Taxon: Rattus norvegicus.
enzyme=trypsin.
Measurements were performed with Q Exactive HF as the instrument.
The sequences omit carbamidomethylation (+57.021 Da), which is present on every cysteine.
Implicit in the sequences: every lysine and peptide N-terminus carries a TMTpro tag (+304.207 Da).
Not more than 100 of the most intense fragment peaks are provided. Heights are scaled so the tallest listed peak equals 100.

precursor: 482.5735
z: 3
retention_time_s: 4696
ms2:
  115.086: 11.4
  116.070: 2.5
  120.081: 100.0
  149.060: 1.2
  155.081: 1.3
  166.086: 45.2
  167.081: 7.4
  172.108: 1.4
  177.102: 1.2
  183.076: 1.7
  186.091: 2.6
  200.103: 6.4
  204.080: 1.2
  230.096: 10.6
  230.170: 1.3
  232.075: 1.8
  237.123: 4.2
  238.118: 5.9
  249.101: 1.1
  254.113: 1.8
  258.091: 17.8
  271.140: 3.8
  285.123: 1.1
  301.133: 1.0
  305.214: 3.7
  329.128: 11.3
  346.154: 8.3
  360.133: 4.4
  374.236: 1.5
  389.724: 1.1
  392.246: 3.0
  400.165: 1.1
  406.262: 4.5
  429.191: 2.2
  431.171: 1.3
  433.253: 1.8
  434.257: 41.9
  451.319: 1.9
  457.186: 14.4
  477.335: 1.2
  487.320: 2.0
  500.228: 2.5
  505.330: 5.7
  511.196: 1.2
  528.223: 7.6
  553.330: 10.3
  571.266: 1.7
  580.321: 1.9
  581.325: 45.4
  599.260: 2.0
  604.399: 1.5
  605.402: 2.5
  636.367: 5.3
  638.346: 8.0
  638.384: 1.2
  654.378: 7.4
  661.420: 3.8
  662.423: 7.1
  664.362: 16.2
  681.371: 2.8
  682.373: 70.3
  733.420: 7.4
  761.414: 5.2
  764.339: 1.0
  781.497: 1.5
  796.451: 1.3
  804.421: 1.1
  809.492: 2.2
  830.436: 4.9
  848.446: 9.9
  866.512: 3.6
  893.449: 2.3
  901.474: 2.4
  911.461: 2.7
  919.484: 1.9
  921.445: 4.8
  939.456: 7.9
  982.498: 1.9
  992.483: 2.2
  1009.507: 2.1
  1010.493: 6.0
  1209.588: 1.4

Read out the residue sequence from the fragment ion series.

The 3+ precursor at m/z 482.5735 corresponds to a neutral mass of 1444.699 Da.

Stepping through the y ions from the C-terminus, beginning from water plus a proton (19.018):
y1 166.086: +147.068 = F
y2 237.123: +71.037 = A
y? 764.339: +527.216 = a gap, not read here
Gap between the last y ion and the whole peptide (MH+): 681.37 = a gap, not read here

b-ion series, N-terminus onward, starting at 1.007 (a proton):
b1 434.257: +433.250 = E with the terminal +304.21
b2 581.325: +147.068 = F
b3 682.373: +101.048 = T
b5 939.456: +257.083 = a mass that would fit C(+57.02) + P, or E + Q
b6 1010.493: +71.037 = A
b8 1209.588: +199.095 = a mass that would fit A + Q
Interval from the last b ion to the full peptide (MH+ less H2O): 218.11 = a mass that would fit A + F

Together the steps give EFT(257.083 Da)A(199.095 Da)AF, with each open stretch written as its mass.

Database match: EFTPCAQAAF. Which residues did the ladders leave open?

PC[Carbamidomethyl] weighs 257.083, for the gap of 257.083.
QA weighs 199.096, for the gap of 199.095.
Total: 1444.698 Da calculated, 1444.699 Da from the precursor.

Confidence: confident, 99%
Ions assigned: 166.09 is y_1, 237.12 is y_2, 764.34 is y_7, 434.26 is b_1, 581.33 is b_2, 682.37 is b_3, 939.46 is b_5, 1010.49 is b_6, 1209.59 is b_8, 664.36 is b_3-18, 761.41 is b_4-18, 921.45 is b_5-18, 992.48 is b_6-18, 406.26 is a_1, 553.33 is a_2, 654.38 is a_3, 911.46 is a_5, 982.50 is a_6, 172.11 is int AQ-28, 200.10 is int AQ, 204.08 is int CA-28, 230.10 is int PC-28, 232.08 is int CA, 258.09 is int PC, 271.14 is int AQA, 329.13 is int PCA, 360.13 is int CAQ, 431.17 is int CAQA, 457.19 is int PCAQ, 528.22 is int PCAQA, 599.26 is int PCAQAA, 120.08 is imm. F, 305.21 is cleaved tag